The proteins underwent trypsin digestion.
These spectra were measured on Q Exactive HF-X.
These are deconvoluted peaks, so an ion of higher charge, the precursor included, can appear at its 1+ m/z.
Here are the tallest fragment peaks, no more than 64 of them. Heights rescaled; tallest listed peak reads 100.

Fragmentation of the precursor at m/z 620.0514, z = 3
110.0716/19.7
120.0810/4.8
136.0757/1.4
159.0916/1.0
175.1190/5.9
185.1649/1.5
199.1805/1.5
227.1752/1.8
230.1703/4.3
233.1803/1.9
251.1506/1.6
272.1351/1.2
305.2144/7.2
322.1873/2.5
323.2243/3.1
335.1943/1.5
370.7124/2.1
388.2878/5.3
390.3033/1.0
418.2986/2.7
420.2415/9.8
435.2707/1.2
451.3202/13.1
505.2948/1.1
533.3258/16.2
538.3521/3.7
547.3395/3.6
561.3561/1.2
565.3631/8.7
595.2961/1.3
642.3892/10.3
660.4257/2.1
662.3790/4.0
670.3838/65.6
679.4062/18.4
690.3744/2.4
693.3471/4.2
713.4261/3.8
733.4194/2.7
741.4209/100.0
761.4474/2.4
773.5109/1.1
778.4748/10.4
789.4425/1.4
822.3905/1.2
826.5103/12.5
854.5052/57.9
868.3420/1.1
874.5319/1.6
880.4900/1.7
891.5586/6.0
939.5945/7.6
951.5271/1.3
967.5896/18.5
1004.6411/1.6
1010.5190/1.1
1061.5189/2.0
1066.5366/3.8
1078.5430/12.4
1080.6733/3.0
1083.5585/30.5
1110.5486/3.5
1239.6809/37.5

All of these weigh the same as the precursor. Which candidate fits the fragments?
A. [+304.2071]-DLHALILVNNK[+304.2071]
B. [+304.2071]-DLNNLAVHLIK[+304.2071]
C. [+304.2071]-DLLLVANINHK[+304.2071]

A
For the b and y ions, the match counts are 13 for A, 3 for B and 3 for C.

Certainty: 99%
Peak annotations: 741.4209 b4, 670.3838 b3, 854.5052 b5, 110.0716 immonium H, 967.5896 b6, 679.4062 y3, 533.3258 b2, 451.3202 y1, 826.5103 a5, 778.4748 y4, 642.3892 a3, 420.2415 b1, 565.3631 y2, 939.5945 a6, 305.2144 whole tag, 891.5586 y5, 662.3790 y3-NH3, 713.4261 a4, 1080.6733 b7, 322.1873 internal-LHA, 761.4474 y4-NH3, 227.1752 internal-LI, 874.5319 y5-NH3, 251.1506 internal-LH, 1004.6411 y6, 199.1805 internal-LI-CO, 435.2707 internal-LHAL